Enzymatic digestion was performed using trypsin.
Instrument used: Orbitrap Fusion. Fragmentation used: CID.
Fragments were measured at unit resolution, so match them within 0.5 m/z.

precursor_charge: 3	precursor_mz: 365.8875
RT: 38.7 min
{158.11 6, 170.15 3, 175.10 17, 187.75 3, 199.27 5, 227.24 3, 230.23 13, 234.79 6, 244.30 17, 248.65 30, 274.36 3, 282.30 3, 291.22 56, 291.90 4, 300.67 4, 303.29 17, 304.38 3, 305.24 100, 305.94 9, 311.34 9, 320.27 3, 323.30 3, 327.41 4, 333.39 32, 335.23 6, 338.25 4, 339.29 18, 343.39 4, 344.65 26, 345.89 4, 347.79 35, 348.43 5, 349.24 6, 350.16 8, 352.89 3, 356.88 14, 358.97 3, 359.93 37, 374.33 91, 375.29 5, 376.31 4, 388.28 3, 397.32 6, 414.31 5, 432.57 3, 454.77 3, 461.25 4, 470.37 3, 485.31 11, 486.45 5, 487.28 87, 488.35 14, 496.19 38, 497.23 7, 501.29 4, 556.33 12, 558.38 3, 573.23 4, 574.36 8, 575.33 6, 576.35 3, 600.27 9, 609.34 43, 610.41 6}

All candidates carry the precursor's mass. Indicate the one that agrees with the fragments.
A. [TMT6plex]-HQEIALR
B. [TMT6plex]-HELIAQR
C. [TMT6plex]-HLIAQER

B fits best.

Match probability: 0.99
Assigned peaks: {"y1": 175.10, "y4^2": 244.30, "b2^2": 248.65, "y2": 303.29, "b3^2": 305.24, "a1": 339.29, "precursor-18^3": 359.93, "y3": 374.33, "y3 13C": 375.29, "y4": 487.28, "y4 13C": 488.35, "b2": 496.19, "b2 13C": 497.23, "y5": 600.27, "b3": 609.34, "b3 13C": 610.41}